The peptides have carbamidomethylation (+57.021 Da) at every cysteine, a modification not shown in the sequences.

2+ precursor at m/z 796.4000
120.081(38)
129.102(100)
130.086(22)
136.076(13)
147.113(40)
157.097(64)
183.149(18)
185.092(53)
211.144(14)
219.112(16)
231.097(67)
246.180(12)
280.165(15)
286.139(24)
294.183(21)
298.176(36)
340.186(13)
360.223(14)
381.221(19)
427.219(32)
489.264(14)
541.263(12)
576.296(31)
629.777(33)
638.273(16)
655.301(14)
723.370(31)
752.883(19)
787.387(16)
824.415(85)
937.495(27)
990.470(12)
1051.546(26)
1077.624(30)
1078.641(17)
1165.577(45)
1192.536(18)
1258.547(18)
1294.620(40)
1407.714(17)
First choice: SPLENNITFSENVK
Est. probability: 0.99
Modifications: none; Calculated mass: 1590.7890 Da; Precursor mass error: -2.2 ppm; Matched intensity: 75%; Backbone bonds with an ion: 13 of 13; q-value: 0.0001; Order not shown by the fragments: none
Fragment assignments: 129.102 (y(1)-H2O) | 824.415 (y(7)) | 157.097 (a(2)) | 185.092 (b(2)) | 1165.577 (y(10)) | 1294.620 (y(11)) | 147.113 (y(1)) | 120.081 (imm F) | 298.176 (b(3)) | 427.219 (b(4)) | 723.370 (y(6)) | 576.296 (y(5)) | 937.495 (y(8)) | 1051.546 (y(9)) | 130.086 (y(1)-NH3) | 752.883 (y(13)++) | 183.149 (internal-PL-CO) | 1407.714 (y(12)) | 638.273 (b(6)-NH3) | 787.387 (precursor-H2O++) | 280.165 (b(3)-H2O) | 211.144 (internal-PL) | 360.223 (y(3)) | 655.301 (b(6)) | 489.264 (y(4)) | 340.186 (internal-PLE) | 246.180 (y(2)) | 541.263 (b(5))

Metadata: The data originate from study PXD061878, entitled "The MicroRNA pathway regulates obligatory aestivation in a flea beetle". The biological source of the sample is Psylliodes chrysocephalus. The sample: material: whole body, adult females (pool of 4). The proteins were cleaved with trypsin. Instrument: Q Exactive; fragmentation: HCD.